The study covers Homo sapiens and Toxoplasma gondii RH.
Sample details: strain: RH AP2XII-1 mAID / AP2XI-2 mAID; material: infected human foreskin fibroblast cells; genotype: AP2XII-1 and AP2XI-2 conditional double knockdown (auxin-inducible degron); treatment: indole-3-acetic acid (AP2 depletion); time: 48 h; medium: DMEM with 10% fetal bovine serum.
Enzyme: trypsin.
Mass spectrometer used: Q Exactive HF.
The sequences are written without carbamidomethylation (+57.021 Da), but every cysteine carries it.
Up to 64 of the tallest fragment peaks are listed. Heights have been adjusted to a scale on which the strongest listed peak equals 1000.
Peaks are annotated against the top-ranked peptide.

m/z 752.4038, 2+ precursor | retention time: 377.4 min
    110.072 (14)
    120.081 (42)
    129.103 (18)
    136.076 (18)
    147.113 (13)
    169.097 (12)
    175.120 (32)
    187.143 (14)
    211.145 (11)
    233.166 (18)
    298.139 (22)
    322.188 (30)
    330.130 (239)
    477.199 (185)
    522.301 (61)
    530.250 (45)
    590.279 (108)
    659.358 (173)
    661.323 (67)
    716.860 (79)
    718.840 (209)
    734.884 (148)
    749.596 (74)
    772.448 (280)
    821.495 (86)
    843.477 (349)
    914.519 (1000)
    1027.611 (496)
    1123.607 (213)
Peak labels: 175.12 [y1 +R] | 322.19 [y2 +F] | 522.30 [y4 +SI] | 659.36 [y5 +H] | 772.45 [y6 +L] | 843.48 [y7 +A] | 914.52 [y8 +A] | 1027.61 [y9 +L] | 330.13 [b3 +[+27.9949]-TAE] | 477.20 [b4 +F] | 590.28 [b5 +L] | 661.32 [b6 +A] | 110.07 [immonium H] | 120.08 [immonium F]
Rank 1: [+27.9949]-TAEFLAALHSIFR
Est. probability: 0.90
Calculated mass: 1502.7882 Da; Precursor error: +3.2 ppm; Cleavages seen: 9 of 12; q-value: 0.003; Taxon: Toxoplasma gondii; Neutral mass: 1502.793 Da